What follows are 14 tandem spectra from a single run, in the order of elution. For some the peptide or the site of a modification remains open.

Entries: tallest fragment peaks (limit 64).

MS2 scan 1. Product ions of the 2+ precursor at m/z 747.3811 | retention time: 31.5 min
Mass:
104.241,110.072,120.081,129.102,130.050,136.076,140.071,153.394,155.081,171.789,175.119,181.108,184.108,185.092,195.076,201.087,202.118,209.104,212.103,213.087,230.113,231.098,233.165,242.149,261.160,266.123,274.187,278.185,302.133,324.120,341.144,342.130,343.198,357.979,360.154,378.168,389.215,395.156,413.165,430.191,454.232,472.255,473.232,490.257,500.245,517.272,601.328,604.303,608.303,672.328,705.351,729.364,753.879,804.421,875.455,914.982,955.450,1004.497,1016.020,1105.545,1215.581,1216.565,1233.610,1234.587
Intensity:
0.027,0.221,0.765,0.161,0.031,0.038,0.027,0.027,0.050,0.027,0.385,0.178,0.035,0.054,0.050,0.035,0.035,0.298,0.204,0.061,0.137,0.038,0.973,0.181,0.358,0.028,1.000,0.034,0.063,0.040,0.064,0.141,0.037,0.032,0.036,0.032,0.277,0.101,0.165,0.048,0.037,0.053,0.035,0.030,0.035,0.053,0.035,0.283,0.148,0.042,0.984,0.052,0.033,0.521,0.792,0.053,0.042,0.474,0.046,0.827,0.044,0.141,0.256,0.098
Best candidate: FLQTEAVTSQDVR
Estimated confidence: 75%
Peak annotations:
120.081	immonium F
175.119	y1
201.087	internal-EA
202.118	internal-QT-CO
212.103	internal-QT-H2O
213.087	internal-TE-H2O
230.113	internal-QT
231.098	internal-TE
233.165	a2
242.149	internal-LQ
261.160	b2
274.187	y2
302.133	internal-TEA
343.198	internal-LQT
389.215	b3
430.191	internal-QTEA
472.255	b4-H2O
500.245	y4-NH3
517.272	y4
604.303	y5
608.303	y11-H2O^2+
672.328	b6-H2O
705.351	y6
804.421	y7
875.455	y8
1004.497	y9
1105.545	b10
1233.610	y11

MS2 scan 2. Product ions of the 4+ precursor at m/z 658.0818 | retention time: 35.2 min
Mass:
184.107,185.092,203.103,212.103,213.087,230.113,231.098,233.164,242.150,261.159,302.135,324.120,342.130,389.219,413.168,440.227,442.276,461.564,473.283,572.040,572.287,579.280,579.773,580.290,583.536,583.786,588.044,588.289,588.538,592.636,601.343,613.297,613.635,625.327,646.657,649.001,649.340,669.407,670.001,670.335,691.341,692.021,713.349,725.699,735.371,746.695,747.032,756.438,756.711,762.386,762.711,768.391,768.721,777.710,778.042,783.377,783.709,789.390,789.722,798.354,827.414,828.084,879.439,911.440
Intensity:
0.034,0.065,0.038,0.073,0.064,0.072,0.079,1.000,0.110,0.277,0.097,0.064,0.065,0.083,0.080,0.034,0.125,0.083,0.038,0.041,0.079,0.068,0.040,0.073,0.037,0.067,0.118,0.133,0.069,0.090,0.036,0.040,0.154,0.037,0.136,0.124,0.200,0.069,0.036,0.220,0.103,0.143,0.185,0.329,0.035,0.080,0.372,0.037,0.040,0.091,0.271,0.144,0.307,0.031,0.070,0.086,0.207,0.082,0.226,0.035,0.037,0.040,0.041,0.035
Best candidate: FLQTEAVTLQDVRGRDYQNAM(ox)R with an M+2 precursor
Estimated confidence: 60%
Peak annotations:
233.164	a2
261.159	b2
302.135	internal-TEA
389.219	b3
613.635	y15^3+
646.657	y16^3+
670.335	y17^3+
691.341	y11^2+
713.349	y18^3+
747.032	y19^3+
789.722	y20^3+
798.354	y6
827.414	y21^3+
911.440	y15-NH3^2+

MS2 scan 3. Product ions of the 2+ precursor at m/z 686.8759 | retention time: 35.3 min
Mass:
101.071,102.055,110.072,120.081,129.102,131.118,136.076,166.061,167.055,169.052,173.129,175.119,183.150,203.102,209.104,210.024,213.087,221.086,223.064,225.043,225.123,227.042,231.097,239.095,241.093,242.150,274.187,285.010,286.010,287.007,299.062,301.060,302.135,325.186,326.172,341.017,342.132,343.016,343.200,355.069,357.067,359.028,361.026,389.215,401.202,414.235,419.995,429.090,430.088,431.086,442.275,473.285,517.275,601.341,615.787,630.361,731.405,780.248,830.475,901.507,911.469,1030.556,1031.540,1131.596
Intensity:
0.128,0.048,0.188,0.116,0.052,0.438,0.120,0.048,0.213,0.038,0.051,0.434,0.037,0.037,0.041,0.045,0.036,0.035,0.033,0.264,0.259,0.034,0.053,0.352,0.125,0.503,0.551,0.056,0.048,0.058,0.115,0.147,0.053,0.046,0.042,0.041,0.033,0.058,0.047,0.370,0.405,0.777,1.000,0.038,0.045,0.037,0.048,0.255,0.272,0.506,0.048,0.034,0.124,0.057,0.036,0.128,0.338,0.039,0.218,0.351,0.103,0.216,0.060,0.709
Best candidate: LQTEAVTLQDVR
Estimated confidence: 99%
Cleavages seen: 10 of 11
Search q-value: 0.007
Source protein: DNA (cytosine-5)-methyltransferase 3-like (Dnmt3l, Q9CWR8)
Protein's organism: Mus musculus
Residues the ladder does not order: L1-Q2
Peak annotations:
101.071	immonium Q
102.055	immonium E
175.119	y1
225.123	b2-NH3
242.150	b2
274.187	y2
302.135	internal-TEA
325.186	b3-H2O
326.172	b3-NH3
343.200	b3
389.215	y3
401.202	internal-TEAV
517.275	y4
630.361	y5
731.405	y6
830.475	y7
901.507	y8
1030.556	y9
1131.596	y10

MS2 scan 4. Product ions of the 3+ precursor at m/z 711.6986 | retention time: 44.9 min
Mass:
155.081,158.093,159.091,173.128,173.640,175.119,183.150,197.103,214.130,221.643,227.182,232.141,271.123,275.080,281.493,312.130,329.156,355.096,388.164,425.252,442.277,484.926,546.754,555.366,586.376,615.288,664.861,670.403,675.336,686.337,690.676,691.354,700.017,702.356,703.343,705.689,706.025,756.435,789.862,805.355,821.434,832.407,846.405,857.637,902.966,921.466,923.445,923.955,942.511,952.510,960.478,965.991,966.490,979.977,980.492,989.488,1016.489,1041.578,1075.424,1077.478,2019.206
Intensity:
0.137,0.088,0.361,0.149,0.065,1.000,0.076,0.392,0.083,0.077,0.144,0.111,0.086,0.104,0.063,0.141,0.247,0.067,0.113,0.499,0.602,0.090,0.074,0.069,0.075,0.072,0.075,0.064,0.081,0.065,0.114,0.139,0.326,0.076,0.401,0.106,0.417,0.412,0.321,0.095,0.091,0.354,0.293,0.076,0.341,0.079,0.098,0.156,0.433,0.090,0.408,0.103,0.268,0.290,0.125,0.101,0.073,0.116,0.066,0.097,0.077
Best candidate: not identified

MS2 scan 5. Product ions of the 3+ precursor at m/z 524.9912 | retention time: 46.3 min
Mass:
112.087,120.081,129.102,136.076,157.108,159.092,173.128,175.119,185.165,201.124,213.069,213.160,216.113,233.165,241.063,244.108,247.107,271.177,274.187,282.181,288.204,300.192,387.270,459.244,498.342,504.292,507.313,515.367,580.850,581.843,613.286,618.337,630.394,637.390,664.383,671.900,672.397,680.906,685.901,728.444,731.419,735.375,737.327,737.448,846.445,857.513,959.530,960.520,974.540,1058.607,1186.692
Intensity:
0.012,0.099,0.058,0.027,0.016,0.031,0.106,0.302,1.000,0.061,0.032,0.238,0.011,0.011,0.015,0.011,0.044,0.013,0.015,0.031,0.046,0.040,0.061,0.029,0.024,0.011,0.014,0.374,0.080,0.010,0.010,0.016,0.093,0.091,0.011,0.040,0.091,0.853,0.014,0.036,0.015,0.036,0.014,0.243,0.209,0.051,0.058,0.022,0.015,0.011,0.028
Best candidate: VLSLFRNIDK(fo)VLK
Estimated confidence: 55%
Other possibilities: VLSLFRNIDKVLK(fo) [15%]
Peak annotations (first sequence):
112.087	immonium R-NH3
120.081	immonium F
129.102	y1-H2O
173.128	internal-LS-CO
185.165	a2
201.124	internal-LS
213.160	b2
282.181	b3-H2O
300.192	b3
507.313	y8^2+
580.850	y9^2+
630.394	y5
637.390	y10^2+
671.900	y11-H2O^2+
672.397	y11-NH3^2+
680.906	y11^2+
728.444	y12-H2O^2+
737.448	y12^2+
857.513	y7
1058.607	b9

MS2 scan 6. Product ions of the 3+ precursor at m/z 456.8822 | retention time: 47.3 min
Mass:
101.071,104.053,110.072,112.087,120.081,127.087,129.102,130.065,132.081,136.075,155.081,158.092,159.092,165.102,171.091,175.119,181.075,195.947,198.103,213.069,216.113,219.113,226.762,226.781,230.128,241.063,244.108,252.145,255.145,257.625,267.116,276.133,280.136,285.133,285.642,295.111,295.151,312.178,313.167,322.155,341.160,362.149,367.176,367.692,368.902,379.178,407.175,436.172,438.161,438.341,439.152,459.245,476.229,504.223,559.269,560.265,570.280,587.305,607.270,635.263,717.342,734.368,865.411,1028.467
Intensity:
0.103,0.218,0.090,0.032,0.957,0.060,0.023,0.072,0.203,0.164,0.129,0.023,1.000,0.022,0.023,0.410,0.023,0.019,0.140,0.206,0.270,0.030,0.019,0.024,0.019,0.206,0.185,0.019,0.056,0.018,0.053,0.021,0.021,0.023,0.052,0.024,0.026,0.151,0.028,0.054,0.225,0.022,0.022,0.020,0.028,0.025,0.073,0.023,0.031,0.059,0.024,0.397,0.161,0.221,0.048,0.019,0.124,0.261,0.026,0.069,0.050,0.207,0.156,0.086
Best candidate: PGWYMFQFHR
Estimated confidence: 99%
Cleavages seen: 8 of 9
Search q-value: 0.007
Source protein: DNA (cytosine-5)-methyltransferase 3-like (Dnmt3l, Q9CWR8)
Protein's organism: Mus musculus
Residues the ladder does not order: P1-G2
Peak annotations:
101.071	immonium Q
104.053	immonium M
110.072	immonium H
112.087	immonium R-NH3
120.081	immonium F
127.087	a2
136.075	immonium Y
155.081	b2
158.092	y1-NH3
159.092	immonium W
175.119	y1
216.113	internal-GW-CO
230.128	y3^2+
244.108	internal-GW
267.116	internal-YM-CO
276.133	internal-FQ
285.133	internal-FH
285.642	y4-NH3^2+
295.111	internal-YM
295.151	y2-NH3
312.178	y2
313.167	a3
341.160	b3
367.692	y5^2+
407.175	internal-MFQ
459.245	y3
476.229	a4
504.223	b4
570.280	y4-NH3
587.305	y4
607.270	a5
635.263	b5
717.342	y5-NH3
734.368	y5
865.411	y6
1028.467	y7

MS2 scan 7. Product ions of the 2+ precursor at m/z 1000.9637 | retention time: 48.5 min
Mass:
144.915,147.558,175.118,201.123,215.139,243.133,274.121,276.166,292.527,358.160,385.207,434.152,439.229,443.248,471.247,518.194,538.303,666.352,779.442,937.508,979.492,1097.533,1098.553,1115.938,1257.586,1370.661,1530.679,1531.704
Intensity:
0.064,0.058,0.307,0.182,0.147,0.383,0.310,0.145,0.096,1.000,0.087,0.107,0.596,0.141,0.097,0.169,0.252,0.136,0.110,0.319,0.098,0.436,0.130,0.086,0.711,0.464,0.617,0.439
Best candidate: IEDIC(cam)LC(cam)C(cam)GTLQVYTR
Estimated confidence: 99%
Cleavages seen: 13 of 15
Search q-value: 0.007
Source protein: DNA (cytosine-5)-methyltransferase 3-like (Dnmt3l, Q9CWR8)
Protein's organism: Mus musculus
Residues the ladder does not order: I1-E2, G9-T10
Peak annotations:
175.118	y1
215.139	a2
243.133	b2
274.121	internal-IC(cam)
276.166	y2
358.160	b3
434.152	internal-C(cam)LC(cam)
439.229	y3
443.248	a4
471.247	b4
518.194	internal-EDIC(cam)
538.303	y4
666.352	y5
779.442	y6
937.508	y8
1097.533	y9
1257.586	y10
1370.661	y11
1530.679	y12

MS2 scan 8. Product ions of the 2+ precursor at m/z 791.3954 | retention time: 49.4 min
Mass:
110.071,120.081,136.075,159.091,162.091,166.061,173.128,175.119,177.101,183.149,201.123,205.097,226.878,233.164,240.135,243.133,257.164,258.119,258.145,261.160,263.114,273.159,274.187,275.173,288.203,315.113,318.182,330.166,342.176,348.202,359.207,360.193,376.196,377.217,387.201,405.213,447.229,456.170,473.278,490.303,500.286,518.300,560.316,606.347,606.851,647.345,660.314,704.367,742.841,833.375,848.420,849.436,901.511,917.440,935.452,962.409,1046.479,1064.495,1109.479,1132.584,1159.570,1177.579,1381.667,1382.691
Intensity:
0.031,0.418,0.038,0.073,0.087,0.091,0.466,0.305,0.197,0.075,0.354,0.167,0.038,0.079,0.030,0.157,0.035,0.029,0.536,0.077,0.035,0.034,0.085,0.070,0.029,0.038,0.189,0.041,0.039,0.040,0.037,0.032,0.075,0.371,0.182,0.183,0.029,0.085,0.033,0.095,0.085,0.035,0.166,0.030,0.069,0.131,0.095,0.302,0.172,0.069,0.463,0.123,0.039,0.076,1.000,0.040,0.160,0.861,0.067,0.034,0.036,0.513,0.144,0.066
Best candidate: SLGFLESGSGSGGGT(fo)LK
Estimated confidence: 80%
Peak annotations:
120.081	immonium F
173.128	a2
177.101	internal-GF-CO
201.123	b2
205.097	internal-GF
233.164	internal-FL-CO
240.135	b3-H2O
243.133	internal-LE
258.145	b3
261.160	internal-FL
318.182	internal-LGF
330.166	internal-LES
377.217	a4
387.201	b4-H2O
405.213	b4
447.229	internal-GFLE
490.303	a5
500.286	b5-H2O
518.300	b5
560.316	y6
647.345	b6
704.367	y8
848.420	y10
917.440	b10-H2O
935.452	b10
1046.479	y12-H2O
1064.495	y12
1159.570	y13-H2O
1177.579	y13
1381.667	y15

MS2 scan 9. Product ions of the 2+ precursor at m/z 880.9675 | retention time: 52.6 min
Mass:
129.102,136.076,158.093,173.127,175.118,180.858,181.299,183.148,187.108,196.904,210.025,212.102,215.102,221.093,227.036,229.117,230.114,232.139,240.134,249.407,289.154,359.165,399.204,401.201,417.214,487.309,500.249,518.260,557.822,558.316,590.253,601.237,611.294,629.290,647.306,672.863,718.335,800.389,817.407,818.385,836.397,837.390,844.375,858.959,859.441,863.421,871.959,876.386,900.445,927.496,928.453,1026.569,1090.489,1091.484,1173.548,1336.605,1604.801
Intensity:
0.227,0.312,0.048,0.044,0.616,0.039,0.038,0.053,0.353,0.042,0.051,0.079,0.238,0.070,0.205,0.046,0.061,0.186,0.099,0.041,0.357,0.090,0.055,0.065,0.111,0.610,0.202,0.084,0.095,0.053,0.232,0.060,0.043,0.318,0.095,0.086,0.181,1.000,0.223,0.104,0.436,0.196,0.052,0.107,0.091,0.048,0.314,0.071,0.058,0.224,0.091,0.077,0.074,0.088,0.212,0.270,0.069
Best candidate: (fo)-FLQTEAVTLQDVRGR
Estimated confidence: 85%
Cleavages seen: 9 of 14
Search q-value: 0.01
Source protein: DNA (cytosine-5)-methyltransferase 3-like (Dnmt3l, Q9CWR8)
Protein's organism: Mus musculus
Residues the ladder does not order: F1-L2, T8-D11, V12-R13
Peak annotations:
158.093	y1-NH3
175.118	y1
187.108	internal-DV-CO
212.102	internal-QT-H2O
215.102	internal-DV
230.114	internal-QT
232.139	y2
289.154	b2
399.204	b3-H2O
401.201	internal-TEAV
417.214	b3
487.309	y4
500.249	b4-H2O
518.260	b4
557.822	y10^2+
629.290	b5-H2O
647.306	b5
672.863	y12^2+
718.335	b6
817.407	b7
871.959	precursor-H2O^2+
900.445	b8-H2O
927.496	y8-NH3
1026.569	y9-NH3

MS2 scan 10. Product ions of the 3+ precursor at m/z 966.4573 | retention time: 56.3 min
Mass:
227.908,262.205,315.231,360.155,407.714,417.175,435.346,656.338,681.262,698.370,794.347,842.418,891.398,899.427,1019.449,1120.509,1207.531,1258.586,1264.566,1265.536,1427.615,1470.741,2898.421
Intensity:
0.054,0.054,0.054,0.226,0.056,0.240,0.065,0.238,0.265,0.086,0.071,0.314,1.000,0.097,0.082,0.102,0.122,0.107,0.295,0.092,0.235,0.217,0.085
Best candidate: RDVEK(fo)WGPFDLVYGSTQPLGSSC(cam)DR
Estimated confidence: 80%
Other possibilities: (fo)-RDVEKWGPFDLVYGSTQPLGSSC(cam)DR [10%]
Source protein: DNA (cytosine-5)-methyltransferase 3-like (Dnmt3l, Q9CWR8)
Protein's organism: Mus musculus
Peak annotations (first sequence):
360.155	internal-PFD
417.175	internal-GPFD
656.338	b5
681.262	y6
794.347	y7
842.418	b6
891.398	y8
899.427	b7
1019.449	y9
1120.509	y10
1207.531	y11
1258.586	b10
1264.566	y12
1427.615	y13
1470.741	b12

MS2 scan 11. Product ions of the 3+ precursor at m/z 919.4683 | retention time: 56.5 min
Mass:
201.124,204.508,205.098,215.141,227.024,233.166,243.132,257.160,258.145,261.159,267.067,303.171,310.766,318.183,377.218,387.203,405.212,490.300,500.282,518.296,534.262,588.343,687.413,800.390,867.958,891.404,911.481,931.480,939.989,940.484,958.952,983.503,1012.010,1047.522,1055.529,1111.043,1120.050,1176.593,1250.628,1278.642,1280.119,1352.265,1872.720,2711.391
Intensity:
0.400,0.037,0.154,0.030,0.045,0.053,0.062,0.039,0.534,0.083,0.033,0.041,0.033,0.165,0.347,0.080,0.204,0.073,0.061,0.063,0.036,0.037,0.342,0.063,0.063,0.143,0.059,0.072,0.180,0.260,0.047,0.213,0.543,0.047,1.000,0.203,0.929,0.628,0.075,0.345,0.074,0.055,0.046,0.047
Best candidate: SLGFLESGSGSGGGT(fo)LKYVEDVTNVVR
Estimated confidence: 75%
Peak annotations:
201.124	b2
205.098	internal-GF
215.141	internal-LE-CO
233.166	internal-FL-CO
243.132	internal-LE
257.160	y2-NH3
258.145	b3
261.159	internal-FL
318.183	internal-LGF
377.218	a4
387.203	b4-H2O
405.212	b4
500.282	b5-H2O
518.296	b5
588.343	y5
687.413	y6
867.958	y16^2+
911.481	y17^2+
931.480	y8
939.989	y18^2+
940.484	y18^2+ isotope
983.503	y19^2+
1012.010	y20^2+
1055.529	y21^2+
1111.043	y22-H2O^2+
1120.050	y22^2+
1176.593	y23^2+
1278.642	y25^2+

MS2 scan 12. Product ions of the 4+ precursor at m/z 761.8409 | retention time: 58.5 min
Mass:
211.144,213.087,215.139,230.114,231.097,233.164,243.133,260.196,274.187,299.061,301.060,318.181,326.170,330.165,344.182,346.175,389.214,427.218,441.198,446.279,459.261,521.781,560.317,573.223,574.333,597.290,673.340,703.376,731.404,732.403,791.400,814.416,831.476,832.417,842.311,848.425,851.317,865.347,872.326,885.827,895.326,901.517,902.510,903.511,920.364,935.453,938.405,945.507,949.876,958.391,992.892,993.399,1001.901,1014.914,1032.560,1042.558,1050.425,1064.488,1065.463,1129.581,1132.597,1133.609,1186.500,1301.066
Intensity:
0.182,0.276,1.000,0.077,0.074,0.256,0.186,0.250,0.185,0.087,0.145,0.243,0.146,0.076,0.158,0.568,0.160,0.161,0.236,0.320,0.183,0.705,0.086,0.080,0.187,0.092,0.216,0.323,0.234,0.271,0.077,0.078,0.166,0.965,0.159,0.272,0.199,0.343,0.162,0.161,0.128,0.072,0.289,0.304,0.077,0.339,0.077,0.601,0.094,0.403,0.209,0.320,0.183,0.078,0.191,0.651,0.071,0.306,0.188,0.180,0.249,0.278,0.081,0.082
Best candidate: TLETLDLETSDSSSPDADSPLEEQWLK plus a calcium ion in place of two protons (+37.947 Da), site not determined
Estimated confidence: 90%
Source protein: DNA (cytosine-5)-methyltransferase 3-like (Dnmt3l, Q9CWR8)
Protein's organism: Mus musculus
Peak annotations:
211.144	internal-PL
213.087	internal-ET-H2O
215.139	b2
231.097	internal-ET
243.133	internal-LE
260.196	y2
326.170	b3-H2O
330.165	internal-TLD
344.182	b3
427.218	b4-H2O
446.279	y3
521.781	y8^2+
574.333	y4
597.290	internal-PLEEQ
673.340	b6
703.376	y5
814.416	y6-H2O
832.417	y6
945.507	y7
1014.914	y18^2+
1042.558	y8
1065.463	y19^2+
1129.581	y9
1186.500	y21^2+

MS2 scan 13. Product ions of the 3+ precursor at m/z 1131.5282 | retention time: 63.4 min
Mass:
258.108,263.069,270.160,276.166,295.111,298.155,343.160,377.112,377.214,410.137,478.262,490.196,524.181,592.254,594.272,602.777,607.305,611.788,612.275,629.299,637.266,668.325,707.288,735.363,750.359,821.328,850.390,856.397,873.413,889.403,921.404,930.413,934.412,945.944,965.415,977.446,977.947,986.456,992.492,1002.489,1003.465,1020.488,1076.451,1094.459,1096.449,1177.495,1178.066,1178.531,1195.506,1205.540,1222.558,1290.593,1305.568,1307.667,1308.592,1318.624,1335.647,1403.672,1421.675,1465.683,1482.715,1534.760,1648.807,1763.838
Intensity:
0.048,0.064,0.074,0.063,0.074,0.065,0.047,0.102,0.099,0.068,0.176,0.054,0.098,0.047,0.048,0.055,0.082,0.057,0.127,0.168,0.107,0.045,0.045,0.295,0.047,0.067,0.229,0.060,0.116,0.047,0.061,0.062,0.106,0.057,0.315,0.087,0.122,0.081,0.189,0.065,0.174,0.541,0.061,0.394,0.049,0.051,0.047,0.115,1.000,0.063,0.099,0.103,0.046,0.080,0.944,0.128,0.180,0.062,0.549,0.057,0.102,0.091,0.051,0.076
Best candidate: QESQRPFFW(ox)IFM(ox)DNLLLTEDDQETTTR
Estimated confidence: 75%
Peak annotations:
258.108	b2
263.069	internal-M(ox)D
276.166	y2
295.111	internal-FM(ox)
343.160	internal-DNL
377.112	internal-M(ox)DN
377.214	y3
410.137	internal-FM(ox)D
478.262	y4
490.196	internal-M(ox)DNL
524.181	internal-FM(ox)DN
594.272	internal-PFFW(ox)
602.777	b9-H2O^2+
607.305	y5
611.788	b9^2+
612.275	b5-NH3
629.299	b5
668.325	b10^2+
735.363	y6
850.390	y7
856.397	b7-NH3
873.413	b7
921.404	b14-NH3^2+
965.415	y8
977.446	b15-H2O^2+
977.947	b15-NH3^2+
986.456	b15^2+
992.492	a8
1003.465	b8-NH3
1020.488	b8
1076.451	y9-H2O
1094.459	y9
1177.495	y10-H2O
1178.531	y19-NH3^2+
1195.506	y10
1205.540	b9-NH3
1222.558	b9
1308.592	y11
1318.624	b10-NH3
1335.647	b10
1403.672	y12-H2O
1421.675	y12
1465.683	b11-NH3
1482.715	b11
1534.760	y13
1648.807	y14
1763.838	y15

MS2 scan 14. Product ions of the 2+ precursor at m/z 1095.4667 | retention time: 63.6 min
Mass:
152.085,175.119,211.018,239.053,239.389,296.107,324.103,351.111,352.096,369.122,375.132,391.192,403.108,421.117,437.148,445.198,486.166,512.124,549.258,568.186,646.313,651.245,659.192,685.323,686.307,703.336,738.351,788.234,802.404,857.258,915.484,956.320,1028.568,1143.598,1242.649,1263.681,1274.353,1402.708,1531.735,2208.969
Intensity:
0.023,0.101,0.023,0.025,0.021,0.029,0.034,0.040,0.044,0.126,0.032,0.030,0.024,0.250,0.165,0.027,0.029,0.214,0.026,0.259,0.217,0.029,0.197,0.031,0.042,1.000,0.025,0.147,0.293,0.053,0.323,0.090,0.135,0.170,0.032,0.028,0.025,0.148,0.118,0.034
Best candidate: (fo)-C(cam)YC(cam)FEC(cam)VDILVGPGTSER
Estimated confidence: 90%
Cleavages seen: 14 of 17
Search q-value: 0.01
Source protein: DNA (cytosine-5)-methyltransferase 3-like (Dnmt3l, Q9CWR8)
Protein's organism: Mus musculus
Residues the ladder does not order: C1-Y2, G14-T15, S16-E17
Peak annotations:
175.119	y1
324.103	a2
352.096	b2
375.132	internal-C(cam)VD
391.192	y3
437.148	internal-C(cam)FE
512.124	b3
549.258	y5
646.313	y6
659.192	b4
685.323	y7-H2O
686.307	y7-NH3
703.336	y7
788.234	b5
802.404	y8
915.484	y9
1028.568	y10
1143.598	y11
1242.649	y12
1402.708	y13
1531.735	y14

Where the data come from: This one is from Mus musculus. The sample: strain: embryonic stem cells; material: FLAG immunoprecipitate, gel band near 50 kDa; extract: anti-FLAG immunoprecipitation, in-gel trypsin/LysC digest. The protein sample was treated with trypsin for digestion. Instrument: Q Exactive.